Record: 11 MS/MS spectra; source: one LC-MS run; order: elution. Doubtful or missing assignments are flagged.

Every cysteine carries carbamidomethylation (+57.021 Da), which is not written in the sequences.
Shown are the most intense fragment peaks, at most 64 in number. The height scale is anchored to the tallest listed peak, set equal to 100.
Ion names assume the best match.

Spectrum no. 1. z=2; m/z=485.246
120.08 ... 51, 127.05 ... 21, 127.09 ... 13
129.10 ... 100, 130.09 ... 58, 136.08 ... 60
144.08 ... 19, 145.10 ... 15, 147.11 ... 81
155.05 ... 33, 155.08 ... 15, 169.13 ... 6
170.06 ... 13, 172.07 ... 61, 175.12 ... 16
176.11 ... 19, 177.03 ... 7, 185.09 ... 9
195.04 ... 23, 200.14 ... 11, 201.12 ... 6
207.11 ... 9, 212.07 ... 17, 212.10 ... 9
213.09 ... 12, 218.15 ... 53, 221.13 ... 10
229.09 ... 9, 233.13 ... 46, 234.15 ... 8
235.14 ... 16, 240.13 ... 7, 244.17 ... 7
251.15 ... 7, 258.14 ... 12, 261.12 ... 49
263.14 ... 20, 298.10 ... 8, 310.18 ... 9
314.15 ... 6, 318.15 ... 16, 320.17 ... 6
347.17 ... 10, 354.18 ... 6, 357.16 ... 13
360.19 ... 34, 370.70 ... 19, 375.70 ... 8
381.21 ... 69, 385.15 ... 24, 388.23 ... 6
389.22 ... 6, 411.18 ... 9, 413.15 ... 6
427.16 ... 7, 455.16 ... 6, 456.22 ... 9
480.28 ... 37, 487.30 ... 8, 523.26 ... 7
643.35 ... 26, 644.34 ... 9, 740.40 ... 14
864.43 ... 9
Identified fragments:
147.11	y1
218.15	y2
381.21	y3
480.28	y4
643.35	y5
740.40	y6
370.70	y6^2+
172.07	b2
229.09	b3
129.10	y1-H2O
130.09	y1-NH3
200.14	y2-H2O
201.12	y2-NH3
155.05	b2-NH3
212.07	b3-NH3
144.08	a2
127.09	GP-CO internal
155.08	GP internal
212.10	GGP internal
233.13	PY-CO internal
235.14	YV-CO internal
261.12	PY internal
263.14	YV internal
318.15	GPY internal
360.19	PYV internal
523.26	PYVY internal
136.08	immonium Y
Matches: {"NGGPYVYAK via the M+1 peak": "firm"}

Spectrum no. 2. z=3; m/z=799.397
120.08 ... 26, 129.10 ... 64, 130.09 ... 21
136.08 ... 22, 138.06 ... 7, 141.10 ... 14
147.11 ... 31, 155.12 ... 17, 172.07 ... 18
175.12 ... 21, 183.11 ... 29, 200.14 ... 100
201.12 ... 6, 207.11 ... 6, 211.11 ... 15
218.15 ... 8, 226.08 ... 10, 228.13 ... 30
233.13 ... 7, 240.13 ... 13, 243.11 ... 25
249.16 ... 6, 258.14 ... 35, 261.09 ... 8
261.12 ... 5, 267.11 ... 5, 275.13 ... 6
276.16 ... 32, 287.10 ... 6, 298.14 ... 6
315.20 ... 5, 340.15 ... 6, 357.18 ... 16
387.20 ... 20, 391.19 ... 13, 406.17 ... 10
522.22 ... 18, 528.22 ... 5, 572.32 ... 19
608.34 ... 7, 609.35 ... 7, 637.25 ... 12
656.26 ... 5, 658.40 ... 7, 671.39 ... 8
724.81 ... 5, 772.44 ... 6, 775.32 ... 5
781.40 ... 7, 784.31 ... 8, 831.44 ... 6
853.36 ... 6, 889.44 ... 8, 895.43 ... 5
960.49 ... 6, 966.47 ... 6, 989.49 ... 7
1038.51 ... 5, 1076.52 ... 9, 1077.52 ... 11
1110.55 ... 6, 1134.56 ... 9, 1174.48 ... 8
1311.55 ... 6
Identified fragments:
175.12	y1
387.20	y3
572.32	y5
671.39	y6
772.44	y7
989.49	y9
1076.52	y10
172.07	b2
243.11	b3
406.17	b4
1110.55	b22^2+
226.08	b3-NH3
240.13	TVG-H2O internal
258.14	TVG internal
136.08	immonium Y
1077.52	y10 isotope
Matches: {"NGAYIVKDVEASASGCTVGKPDR via the M+2 peak": "good"}

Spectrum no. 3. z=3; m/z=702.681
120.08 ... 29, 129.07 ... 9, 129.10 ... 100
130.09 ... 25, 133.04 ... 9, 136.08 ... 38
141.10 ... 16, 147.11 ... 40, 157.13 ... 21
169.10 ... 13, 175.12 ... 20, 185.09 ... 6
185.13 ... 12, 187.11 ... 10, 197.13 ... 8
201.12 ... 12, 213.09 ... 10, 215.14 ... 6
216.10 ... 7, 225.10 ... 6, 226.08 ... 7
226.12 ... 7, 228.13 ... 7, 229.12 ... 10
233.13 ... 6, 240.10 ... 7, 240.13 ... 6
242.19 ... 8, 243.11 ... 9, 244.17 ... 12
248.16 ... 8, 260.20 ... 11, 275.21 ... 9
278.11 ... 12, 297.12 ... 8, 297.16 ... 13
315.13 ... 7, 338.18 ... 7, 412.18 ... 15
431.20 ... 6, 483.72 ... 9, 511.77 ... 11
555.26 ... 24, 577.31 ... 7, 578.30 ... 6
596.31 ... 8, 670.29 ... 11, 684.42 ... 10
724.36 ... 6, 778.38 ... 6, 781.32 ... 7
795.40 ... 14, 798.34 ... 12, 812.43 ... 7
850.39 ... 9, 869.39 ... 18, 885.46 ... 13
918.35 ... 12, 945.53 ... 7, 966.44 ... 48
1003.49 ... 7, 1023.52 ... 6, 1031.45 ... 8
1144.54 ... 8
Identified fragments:
147.11	y1
248.16	y2
555.26	y4
670.29	y5
798.34	y6
869.39	y7
966.44	y8
483.72	y8^2+
243.11	b2
812.43	b7
129.10	y1-H2O
130.09	y1-NH3
781.32	y6-NH3
225.10	b2-H2O
226.08	b2-NH3
338.18	b3-H2O
596.31	b5-NH3
724.36	b6-NH3
795.40	b7-NH3
1023.52	b9-NH3
511.77	b9-H2O^2+
297.16	PAQ internal
315.13	AQD internal
412.18	PAQD internal
120.08	immonium F
133.04	immonium C(cam)
Matches: {"QNLKEQAIDVPAQDCFTK via the M+1 peak": "firm"}

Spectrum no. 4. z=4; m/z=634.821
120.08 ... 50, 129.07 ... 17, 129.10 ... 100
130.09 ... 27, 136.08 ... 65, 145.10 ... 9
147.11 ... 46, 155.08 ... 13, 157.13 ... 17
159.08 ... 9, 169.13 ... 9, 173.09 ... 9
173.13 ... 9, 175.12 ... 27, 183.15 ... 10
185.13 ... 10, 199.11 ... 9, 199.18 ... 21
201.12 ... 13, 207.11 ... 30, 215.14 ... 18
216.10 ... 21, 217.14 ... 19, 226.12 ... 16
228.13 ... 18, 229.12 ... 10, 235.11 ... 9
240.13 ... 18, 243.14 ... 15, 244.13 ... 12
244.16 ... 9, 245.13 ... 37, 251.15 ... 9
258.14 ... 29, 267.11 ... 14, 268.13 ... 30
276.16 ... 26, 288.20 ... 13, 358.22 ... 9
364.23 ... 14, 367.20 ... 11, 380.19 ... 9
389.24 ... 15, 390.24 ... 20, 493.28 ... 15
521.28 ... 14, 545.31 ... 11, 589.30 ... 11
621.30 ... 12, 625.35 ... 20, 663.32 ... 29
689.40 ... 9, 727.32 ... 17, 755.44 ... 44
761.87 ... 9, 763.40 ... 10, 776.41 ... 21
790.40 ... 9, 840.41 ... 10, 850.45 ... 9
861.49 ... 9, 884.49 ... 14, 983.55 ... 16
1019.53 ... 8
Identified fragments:
175.12	y1
727.32	y5
840.41	y6
621.30	y10^2+
364.23	b3
493.28	b4
663.32	y5-CH4SO
776.41	y6-CH4SO
1019.53	y8-CH4SO
589.30	y10-CH4SO^2+
689.40	b6-H2O
861.49	b8-H2O
199.18	a2
136.08	immonium Y
Matches: {"ILHELTATASQESADKLNQYM[Oxidation]R via the M+1 peak": "good"}

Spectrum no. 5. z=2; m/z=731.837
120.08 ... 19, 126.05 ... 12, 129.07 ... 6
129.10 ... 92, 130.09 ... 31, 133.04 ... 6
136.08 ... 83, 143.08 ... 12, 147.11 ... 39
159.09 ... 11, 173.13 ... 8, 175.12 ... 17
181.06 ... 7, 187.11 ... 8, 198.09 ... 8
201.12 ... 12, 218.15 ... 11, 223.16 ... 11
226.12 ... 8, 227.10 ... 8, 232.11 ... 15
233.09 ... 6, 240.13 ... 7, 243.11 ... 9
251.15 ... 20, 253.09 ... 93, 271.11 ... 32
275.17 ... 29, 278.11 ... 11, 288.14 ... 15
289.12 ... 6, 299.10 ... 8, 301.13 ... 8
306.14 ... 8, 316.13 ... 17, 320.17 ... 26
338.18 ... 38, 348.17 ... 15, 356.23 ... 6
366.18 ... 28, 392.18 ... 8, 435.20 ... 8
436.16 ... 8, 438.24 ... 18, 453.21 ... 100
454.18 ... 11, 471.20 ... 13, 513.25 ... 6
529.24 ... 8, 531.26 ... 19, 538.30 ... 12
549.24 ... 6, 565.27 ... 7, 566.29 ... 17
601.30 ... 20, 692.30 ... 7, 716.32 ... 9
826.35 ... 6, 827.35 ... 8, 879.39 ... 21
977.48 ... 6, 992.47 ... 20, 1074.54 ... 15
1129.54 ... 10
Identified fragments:
147.11	y1
218.15	y2
275.17	y3
438.24	y4
601.30	y5
716.32	y6
879.39	y7
992.47	y8
1129.54	y9
565.27	y9^2+
471.20	b3
129.10	y1-H2O
130.09	y1-NH3
201.12	y2-NH3
316.13	b2-H2O
454.18	b3-NH3
143.08	a1
306.14	a2
392.18	LYD internal
529.24	HLYD internal
136.08	immonium Y
Matches: {"[Acetyl]-QYHLYDYYGAK": "fair"}

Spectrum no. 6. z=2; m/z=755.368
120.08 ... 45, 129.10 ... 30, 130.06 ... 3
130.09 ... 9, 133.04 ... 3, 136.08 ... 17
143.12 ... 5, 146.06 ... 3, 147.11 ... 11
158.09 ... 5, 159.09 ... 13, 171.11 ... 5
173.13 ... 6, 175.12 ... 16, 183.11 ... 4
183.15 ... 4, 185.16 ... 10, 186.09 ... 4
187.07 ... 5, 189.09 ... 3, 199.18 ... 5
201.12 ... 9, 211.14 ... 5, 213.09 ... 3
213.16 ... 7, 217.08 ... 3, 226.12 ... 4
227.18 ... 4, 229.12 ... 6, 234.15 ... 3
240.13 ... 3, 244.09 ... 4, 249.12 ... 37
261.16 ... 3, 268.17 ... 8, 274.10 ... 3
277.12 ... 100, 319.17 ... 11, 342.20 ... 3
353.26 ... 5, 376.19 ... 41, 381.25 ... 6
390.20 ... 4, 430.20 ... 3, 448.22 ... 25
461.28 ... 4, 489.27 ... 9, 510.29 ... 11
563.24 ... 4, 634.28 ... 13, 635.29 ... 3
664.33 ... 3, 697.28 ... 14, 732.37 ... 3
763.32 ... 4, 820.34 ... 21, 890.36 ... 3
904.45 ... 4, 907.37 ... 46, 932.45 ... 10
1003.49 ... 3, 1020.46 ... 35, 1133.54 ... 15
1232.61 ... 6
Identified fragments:
175.12	y1
319.17	y3
448.22	y4
563.24	y5
634.28	y6
763.32	y7
820.34	y8
907.37	y9
1020.46	y10
1133.54	y11
1232.61	y12
277.12	b2
376.19	b3
489.27	b4
158.09	y1-NH3
430.20	y4-H2O
249.12	a2
461.28	a4
173.13	IS-CO internal
183.11	IS-H2O internal
185.16	VI-CO internal
187.07	GE internal
189.09	ES-CO internal
199.18	II-CO internal
201.12	IS internal
213.16	VI internal
217.08	ES internal
227.18	II internal
229.12	EV internal
274.10	SGE internal
342.20	EVI internal
120.08	immonium F
Matches: {"FEVIISGEADESGR via the M+1 peak": "firm"}

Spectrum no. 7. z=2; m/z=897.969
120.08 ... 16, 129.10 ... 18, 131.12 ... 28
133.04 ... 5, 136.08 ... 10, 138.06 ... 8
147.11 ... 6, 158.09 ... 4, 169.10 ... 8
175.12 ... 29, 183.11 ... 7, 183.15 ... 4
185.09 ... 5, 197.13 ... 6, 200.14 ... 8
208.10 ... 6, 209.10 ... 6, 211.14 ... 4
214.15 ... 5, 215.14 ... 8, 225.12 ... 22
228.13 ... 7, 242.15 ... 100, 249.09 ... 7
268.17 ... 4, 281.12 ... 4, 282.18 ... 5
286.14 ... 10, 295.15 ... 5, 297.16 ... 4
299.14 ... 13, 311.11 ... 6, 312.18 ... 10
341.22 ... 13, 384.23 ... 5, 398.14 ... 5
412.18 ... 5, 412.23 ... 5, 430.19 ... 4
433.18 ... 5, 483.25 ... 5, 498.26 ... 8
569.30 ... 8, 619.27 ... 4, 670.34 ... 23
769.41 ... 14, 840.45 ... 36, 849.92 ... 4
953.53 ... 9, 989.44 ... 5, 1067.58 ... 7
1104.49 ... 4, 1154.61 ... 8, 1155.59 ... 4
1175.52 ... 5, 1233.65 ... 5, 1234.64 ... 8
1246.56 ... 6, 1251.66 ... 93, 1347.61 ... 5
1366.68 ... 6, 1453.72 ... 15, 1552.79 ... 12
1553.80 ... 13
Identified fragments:
175.12	y1
312.18	y2
498.26	y3
569.30	y4
670.34	y5
769.41	y6
840.45	y7
953.53	y8
1067.58	y9
1154.61	y10
1251.66	y11
1366.68	y12
1453.72	y13
1552.79	y14
242.15	b2
341.22	b3
158.09	y1-NH3
295.15	y2-NH3
1233.65	y11-H2O
1234.64	y11-NH3
225.12	b2-NH3
214.15	a2
185.09	PS internal
200.14	QV-CO internal
228.13	QV internal
281.12	PSN-H2O internal
299.14	PSN internal
430.19	QVSD internal
1553.80	y14 isotope
Matches: {"IQVSDPSNIAVTAWHR via the M+1 peak": "firm"}

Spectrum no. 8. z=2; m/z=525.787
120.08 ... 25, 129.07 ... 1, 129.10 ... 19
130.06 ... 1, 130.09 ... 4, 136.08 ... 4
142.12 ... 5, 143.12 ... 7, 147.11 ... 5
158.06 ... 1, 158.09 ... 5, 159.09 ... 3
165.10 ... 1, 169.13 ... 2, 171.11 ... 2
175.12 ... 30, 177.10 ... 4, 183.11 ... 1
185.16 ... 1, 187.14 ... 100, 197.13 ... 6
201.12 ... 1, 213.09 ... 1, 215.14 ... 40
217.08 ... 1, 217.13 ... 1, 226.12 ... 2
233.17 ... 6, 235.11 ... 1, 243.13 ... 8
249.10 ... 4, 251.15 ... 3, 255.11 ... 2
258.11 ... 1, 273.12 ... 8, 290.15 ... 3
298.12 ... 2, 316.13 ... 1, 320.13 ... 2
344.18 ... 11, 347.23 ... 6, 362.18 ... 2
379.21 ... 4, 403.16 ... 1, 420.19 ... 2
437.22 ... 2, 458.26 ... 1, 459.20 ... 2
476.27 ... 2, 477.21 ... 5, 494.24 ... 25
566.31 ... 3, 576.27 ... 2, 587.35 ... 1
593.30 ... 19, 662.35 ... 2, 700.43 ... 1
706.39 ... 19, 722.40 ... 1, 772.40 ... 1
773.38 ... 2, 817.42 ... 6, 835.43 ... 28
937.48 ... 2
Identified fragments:
175.12	y1
290.15	y2
437.22	y3
494.24	y4
593.30	y5
706.39	y6
835.43	y7
215.14	b2
344.18	b3
158.09	y1-NH3
273.12	y2-NH3
420.19	y3-NH3
477.21	y4-NH3
576.27	y5-NH3
817.42	y7-H2O
197.13	b2-H2O
187.14	a2
243.13	LE internal
320.13	GFD internal
120.08	immonium F
Matches: {"TLELVGFDR via the M+1 peak": "firm"}

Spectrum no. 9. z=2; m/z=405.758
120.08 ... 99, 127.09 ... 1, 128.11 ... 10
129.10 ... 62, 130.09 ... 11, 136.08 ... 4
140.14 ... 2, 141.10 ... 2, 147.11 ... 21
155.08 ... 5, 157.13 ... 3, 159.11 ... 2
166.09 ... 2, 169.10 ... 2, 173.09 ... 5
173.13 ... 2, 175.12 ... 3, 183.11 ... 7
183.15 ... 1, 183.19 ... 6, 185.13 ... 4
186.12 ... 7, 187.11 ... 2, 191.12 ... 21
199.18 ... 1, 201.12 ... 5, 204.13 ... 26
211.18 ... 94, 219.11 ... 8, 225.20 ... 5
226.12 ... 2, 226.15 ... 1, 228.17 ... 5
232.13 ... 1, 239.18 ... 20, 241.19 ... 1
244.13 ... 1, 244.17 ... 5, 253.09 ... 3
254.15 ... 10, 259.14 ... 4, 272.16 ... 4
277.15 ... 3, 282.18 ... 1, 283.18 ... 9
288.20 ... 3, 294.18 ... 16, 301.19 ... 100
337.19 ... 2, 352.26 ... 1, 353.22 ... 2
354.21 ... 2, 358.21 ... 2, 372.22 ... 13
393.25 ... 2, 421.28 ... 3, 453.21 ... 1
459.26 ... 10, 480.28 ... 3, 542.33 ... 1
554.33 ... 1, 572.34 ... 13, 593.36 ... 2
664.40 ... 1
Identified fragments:
147.11	y1
204.13	y2
301.19	y3
372.22	y4
459.26	y5
572.34	y6
239.18	b2
352.26	b3
664.40	b7
129.10	y1-H2O
130.09	y1-NH3
186.12	y2-H2O
187.11	y2-NH3
283.18	y3-H2O
354.21	y4-H2O
554.33	y6-H2O
421.28	b4-H2O
211.18	a2
127.09	PG-CO internal
141.10	AP-CO internal
155.08	PG internal
169.10	AP internal
173.13	IS-CO internal
183.11	IS-H2O internal
201.12	IS internal
226.12	APG internal
254.15	ISA-H2O internal
272.16	ISA internal
Matches: {"[Delta:H(2)C(2)]-VIISAPGK": "good"}

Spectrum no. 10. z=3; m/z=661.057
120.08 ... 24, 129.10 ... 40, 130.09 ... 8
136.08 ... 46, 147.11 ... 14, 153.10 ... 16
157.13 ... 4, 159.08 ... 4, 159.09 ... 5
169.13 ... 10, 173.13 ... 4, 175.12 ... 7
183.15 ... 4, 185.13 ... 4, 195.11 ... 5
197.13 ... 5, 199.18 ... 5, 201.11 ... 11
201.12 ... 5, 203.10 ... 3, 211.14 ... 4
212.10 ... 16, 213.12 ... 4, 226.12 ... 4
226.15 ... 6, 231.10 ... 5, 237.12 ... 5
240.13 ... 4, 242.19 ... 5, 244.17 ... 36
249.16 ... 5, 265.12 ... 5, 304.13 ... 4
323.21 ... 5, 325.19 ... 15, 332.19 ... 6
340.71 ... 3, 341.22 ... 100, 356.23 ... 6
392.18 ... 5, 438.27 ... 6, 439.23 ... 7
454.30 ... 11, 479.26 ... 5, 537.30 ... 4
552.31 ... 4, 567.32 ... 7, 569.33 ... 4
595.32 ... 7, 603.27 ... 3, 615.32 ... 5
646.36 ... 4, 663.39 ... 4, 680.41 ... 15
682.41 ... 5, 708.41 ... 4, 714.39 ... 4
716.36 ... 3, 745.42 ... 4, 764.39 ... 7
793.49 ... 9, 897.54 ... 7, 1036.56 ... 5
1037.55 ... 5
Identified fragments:
147.11	y1
244.17	y2
341.22	y3
454.30	y4
569.33	y5
682.41	y6
242.19	b2
356.23	b3
567.32	b5
680.41	b6
340.71	b6^2+
793.49	b7
129.10	y1-H2O
130.09	y1-NH3
226.15	y2-H2O
323.21	y3-H2O
663.39	b6-NH3
332.19	b6-NH3^2+
157.13	IA-CO internal
159.08	GT internal
183.15	IP-CO internal
185.13	IA internal
195.11	PP internal
211.14	IP internal
212.10	NP internal
237.12	TY-CO internal
265.12	TY internal
325.19	PNL internal
392.18	YID internal
438.27	PNLI internal
439.23	NPNL internal
136.08	immonium Y
Matches: {"IKNPNLIIAGTYIDIPPK via the M+1 peak": "firm"}

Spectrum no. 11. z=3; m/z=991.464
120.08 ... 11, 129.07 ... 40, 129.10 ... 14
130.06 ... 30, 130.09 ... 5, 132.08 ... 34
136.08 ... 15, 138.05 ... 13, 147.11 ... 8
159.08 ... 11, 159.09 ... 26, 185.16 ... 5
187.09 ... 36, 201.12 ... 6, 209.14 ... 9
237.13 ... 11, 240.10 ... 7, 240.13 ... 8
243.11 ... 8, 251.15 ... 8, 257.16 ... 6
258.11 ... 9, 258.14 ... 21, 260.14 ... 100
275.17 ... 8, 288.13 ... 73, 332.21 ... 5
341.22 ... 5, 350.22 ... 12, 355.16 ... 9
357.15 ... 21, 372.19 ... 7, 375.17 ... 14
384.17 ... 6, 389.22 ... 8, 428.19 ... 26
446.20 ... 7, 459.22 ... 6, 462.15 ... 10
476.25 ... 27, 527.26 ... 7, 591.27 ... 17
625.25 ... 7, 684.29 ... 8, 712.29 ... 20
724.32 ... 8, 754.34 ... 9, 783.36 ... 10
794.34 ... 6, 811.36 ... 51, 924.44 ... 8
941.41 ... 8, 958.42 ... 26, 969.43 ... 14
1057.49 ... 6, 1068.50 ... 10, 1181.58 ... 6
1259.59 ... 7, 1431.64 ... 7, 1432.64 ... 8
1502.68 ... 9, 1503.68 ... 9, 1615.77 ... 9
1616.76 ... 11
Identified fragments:
147.11	y1
275.17	y2
476.25	y4
591.27	y5
754.34	y6
811.36	y7
958.42	y8
1057.49	y9
1259.59	y11
1431.64	y13
1502.68	y14
1615.77	y15
288.13	b2
375.17	b3
446.20	b4
129.10	y1-H2O
130.09	y1-NH3
257.16	y2-H2O
258.14	y2-NH3
372.19	y3-NH3
459.22	y4-NH3
794.34	y7-NH3
357.15	b3-H2O
428.19	b4-H2O
527.26	b5-H2O
260.14	a2
129.07	AG internal
159.08	SA internal
201.12	TV internal
209.14	HV-CO internal
237.13	HV internal
251.15	IH internal
341.22	VIAG internal
350.22	IHV internal
120.08	immonium F
136.08	immonium Y
159.09	immonium W
1432.64	y13 isotope
1503.68	y14 isotope
1616.76	y15 isotope
Matches: {"TWSAVSGSDDIHVIAGDTTVFGYDSNQK via the M+2 peak": "firm"}

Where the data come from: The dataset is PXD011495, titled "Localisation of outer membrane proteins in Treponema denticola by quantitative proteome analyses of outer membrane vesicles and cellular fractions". Organism: Treponema denticola ATCC 35405. Experimental condition: strain: ATCC 35405. Proteins were proteolysed with trypsin. Acquisition was done on Q Exactive.